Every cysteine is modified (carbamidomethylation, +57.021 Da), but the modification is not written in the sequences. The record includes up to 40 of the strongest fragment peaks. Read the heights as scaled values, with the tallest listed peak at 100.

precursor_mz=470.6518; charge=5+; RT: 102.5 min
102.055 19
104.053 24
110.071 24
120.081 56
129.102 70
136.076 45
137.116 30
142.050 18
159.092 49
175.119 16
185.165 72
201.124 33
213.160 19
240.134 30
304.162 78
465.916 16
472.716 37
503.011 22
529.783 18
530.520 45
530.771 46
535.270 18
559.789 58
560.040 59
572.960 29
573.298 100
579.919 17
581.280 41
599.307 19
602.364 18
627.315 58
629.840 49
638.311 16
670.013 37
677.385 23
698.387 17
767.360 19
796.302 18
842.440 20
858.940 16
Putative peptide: IVEKYGYTHLSAGELLRDER (0.99)
Modifications: none
Calculated mass: 2348.2125 Da
Error: +4.3 ppm
Intensity explained: 45%
Bond coverage: 10 of 19
Order taken from the database: I1-V2, G6-T8, A12-D18
Explained peaks:
m/z 573.298: y10^2
m/z 304.162: y2
m/z 185.165: a2
m/z 627.315: y16^3
m/z 629.840: y11^2
m/z 136.076: imm(Y)
m/z 670.013: y17^3
m/z 201.124: int LS
m/z 572.960: y15^3
m/z 110.071: imm(H)
m/z 213.160: b2
m/z 102.055: imm(E)
m/z 529.783: y9^2
m/z 175.119: y1
m/z 858.940: y15^2
m/z 465.916: y12^3

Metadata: Taxonomy: Homo sapiens. Sample details: material: FFPE prostate tissue; extract: whole cell protein extract; method: super-SILAC spike-in, SAX fractionation, Q Exactive. Digestion of the proteins employed trypsin. Method used for fragmentation: HCD.